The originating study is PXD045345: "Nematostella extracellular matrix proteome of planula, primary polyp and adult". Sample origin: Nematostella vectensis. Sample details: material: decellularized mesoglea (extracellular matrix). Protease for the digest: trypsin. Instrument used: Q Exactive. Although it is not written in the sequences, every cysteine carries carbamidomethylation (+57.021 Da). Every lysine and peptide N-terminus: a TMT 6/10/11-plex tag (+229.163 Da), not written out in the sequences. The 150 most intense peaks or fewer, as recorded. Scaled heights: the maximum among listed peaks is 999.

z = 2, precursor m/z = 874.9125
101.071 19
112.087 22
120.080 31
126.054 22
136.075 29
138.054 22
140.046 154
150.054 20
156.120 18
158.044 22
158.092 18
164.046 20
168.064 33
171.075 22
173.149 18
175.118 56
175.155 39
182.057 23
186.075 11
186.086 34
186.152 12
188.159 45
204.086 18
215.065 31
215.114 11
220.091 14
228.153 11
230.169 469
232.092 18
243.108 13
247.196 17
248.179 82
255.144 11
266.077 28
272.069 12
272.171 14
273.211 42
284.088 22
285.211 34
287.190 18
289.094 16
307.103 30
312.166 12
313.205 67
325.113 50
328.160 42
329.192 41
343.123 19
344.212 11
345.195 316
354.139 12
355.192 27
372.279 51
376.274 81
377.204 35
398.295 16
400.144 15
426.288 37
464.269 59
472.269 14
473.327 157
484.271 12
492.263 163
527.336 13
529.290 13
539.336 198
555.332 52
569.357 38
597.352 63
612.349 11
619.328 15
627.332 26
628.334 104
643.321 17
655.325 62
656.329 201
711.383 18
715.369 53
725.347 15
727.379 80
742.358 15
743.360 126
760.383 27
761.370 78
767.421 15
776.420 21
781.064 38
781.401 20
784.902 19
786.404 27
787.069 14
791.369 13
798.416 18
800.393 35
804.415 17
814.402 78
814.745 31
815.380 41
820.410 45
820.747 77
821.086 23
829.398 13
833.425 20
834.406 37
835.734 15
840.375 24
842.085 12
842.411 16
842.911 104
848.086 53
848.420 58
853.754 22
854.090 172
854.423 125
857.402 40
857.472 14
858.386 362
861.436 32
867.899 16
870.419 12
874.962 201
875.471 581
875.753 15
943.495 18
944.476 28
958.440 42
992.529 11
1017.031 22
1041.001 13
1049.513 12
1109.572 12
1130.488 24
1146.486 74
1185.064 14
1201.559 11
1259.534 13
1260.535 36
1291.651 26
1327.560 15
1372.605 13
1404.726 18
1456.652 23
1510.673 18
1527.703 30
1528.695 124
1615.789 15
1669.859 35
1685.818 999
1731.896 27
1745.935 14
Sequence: M(+15.99)IEGDCSGDYK
Confidence: fairly high
Modifications: oxidation on M1 | Elemental formula: C67[13C]8H119N15[15N]2O26S2 | Calculated monoisotopic mass: 1747.8163 Da | Precursor error: -3.3 ppm | Explained intensity: 16% | Bonds covered: 8 of 10 | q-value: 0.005 | Protein match: Annexin (NEMVEDRAFT_v1g195888, A7T6G0) | Residues: 272-282 | Species: Nematostella vectensis
Fragment assignments: 376.274 -> y1, 539.336 -> y2, 711.383 -> y4, 798.416 -> y5, 958.440 -> y6, 1130.488 -> y8, 1259.534 -> y9, 1372.605 -> y10, 377.204 -> b1, 619.328 -> b3, 791.369 -> b5, 426.288 -> b2-CH4SO, 555.332 -> b3-CH4SO, 612.349 -> b4-CH4SO, 727.379 -> b5-CH4SO, 1146.486 -> b9-CH4SO, 842.911 -> p-CH4SO^2, 136.075 -> Imm-Y, 230.169 -> cleaved tag